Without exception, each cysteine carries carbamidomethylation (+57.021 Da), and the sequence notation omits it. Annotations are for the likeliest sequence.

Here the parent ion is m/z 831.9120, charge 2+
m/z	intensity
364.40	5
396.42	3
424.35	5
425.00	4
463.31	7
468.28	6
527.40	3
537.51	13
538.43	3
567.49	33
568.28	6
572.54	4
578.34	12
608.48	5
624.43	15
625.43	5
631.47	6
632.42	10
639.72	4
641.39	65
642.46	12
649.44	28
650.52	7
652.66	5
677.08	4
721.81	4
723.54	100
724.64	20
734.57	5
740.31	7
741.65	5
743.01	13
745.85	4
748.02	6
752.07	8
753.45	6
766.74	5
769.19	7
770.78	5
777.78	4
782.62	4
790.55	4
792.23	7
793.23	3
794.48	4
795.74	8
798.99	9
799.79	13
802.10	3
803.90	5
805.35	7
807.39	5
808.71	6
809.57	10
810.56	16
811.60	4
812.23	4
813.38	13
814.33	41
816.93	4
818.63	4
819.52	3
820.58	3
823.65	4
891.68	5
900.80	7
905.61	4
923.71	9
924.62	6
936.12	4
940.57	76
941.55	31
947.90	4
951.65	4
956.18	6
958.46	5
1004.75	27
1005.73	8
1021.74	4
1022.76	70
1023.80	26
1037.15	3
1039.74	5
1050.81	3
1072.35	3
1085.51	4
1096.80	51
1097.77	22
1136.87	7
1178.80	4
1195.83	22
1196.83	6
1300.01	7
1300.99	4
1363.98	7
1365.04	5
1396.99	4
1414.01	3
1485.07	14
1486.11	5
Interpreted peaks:
- 364.40: y3
- 527.40: y4
- 567.49: b6
- 624.43: b7
- 625.43: b7 isotope
- 641.39: y5
- 642.46: y5 isotope
- 723.54: b8
- 724.64: b8 isotope
- 809.57: y7-H2O
- 818.63: b9-H2O
- 905.61: b10-H2O
- 923.71: b10
- 924.62: b10 isotope
- 940.57: y8
- 941.55: y8 isotope
- 1004.75: b11-H2O
- 1005.73: b11-H2O isotope
- 1022.76: b11
- 1023.80: b11 isotope
- 1096.80: y10
- 1097.77: y10 isotope
- 1136.87: b12
- 1178.80: y11-NH3
- 1195.83: y11
- 1196.83: y11 isotope
- 1414.01: b14
- 1485.07: b15
- 1486.11: b15 isotope
Plausible peptides:
- IADPAVGVISVNYNAC (confidence 99%)
PTMs: only the fixed ones
Formula: C72H115N19O24S
Precursor error: +0.7 ppm
Bonds covered: 10 of 15
Neutral mass: 1661.809 Da
Residues the ladder does not order: I1-A5, I9-S10

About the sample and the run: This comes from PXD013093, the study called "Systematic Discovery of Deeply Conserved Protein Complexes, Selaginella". The sample derives from Selaginella moellendorffii. Experimental condition: run type: fraction series; material: green tissue; extract: native protein extract, size exclusion chromatography; fraction: SEC fraction 33. Enzyme: trypsin. Instrument of acquisition: Orbitrap Fusion Lumos. Fragment tolerance: 0.5 m/z.